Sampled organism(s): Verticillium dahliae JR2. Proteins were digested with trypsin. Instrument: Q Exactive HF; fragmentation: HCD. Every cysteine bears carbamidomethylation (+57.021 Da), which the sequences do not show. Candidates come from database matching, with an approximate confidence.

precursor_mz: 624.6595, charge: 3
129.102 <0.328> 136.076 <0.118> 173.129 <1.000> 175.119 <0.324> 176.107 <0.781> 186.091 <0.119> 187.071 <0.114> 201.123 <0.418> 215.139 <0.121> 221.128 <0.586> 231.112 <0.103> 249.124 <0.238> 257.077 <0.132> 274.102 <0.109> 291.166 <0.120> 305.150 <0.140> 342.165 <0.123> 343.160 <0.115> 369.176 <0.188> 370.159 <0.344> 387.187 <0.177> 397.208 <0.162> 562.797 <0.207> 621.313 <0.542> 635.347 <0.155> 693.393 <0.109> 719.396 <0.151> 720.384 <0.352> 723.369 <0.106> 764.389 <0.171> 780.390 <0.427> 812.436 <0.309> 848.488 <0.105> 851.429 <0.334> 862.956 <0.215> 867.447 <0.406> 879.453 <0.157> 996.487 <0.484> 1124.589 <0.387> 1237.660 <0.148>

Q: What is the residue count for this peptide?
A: It contains 16 residues.

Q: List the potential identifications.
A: FTGESLIKEFVGQNFR
Est. probability: 0.99
Runners-up: nothing close

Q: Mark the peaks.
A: int SL-CO 173.129; y1 175.119; int GE 187.071; int SL 201.123; a2 221.128; b2-H2O 231.112; b2 249.124; int GES 274.102; int GESL 387.187; y9++ 562.797; y5 621.313; y12++ 719.396; y6 720.384; y14++ 812.436; y15++ 862.956; y7 867.447; y8 996.487; y9 1124.589; y10 1237.660

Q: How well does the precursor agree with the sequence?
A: The deviation from the calculated m/z of 624.6599 is -0.6 ppm.

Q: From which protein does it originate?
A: HAD-superfamily hydrolase (BJF96_g6066, A0A2J8D7C1), residues 43 to 58.